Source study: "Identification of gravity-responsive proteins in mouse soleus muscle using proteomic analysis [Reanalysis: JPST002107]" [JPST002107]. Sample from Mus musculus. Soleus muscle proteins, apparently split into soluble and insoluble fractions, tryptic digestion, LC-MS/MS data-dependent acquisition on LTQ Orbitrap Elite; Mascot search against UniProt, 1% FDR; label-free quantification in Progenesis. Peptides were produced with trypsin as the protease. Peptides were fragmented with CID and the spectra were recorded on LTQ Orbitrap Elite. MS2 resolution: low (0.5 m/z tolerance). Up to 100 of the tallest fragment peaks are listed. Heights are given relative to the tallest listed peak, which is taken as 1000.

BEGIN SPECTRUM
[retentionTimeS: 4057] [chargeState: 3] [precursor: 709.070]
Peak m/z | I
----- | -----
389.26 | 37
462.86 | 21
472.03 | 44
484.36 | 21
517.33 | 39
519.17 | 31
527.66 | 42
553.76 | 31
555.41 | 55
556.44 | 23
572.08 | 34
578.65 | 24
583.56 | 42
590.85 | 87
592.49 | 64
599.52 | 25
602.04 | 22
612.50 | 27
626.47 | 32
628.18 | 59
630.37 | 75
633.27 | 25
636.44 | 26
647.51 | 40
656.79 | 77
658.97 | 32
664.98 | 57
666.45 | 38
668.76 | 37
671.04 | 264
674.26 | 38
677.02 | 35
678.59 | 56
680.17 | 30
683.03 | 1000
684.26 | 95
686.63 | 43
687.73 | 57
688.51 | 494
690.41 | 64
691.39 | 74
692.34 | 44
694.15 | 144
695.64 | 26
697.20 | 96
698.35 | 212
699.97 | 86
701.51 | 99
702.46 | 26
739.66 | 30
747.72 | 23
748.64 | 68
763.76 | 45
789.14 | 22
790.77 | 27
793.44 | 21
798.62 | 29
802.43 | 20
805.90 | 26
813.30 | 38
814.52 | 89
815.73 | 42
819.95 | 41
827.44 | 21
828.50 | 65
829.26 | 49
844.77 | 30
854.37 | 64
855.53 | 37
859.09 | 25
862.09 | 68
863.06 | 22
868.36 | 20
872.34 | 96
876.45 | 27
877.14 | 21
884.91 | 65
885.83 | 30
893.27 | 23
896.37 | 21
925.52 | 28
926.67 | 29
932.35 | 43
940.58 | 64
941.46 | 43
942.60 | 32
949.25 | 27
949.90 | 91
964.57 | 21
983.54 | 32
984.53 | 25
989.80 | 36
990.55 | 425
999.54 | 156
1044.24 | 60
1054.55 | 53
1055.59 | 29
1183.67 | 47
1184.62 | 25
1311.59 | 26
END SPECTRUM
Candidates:
1. [+57.0215]-TRLGNQNTALAVQAVRTVR (confidence 0.80)
Matched peaks:
y5: 630.37
y13 2+: 699.97
y6: 701.51
y6 M+1: 702.46
y9: 999.54
y11: 1183.67
y11 M+1: 1184.62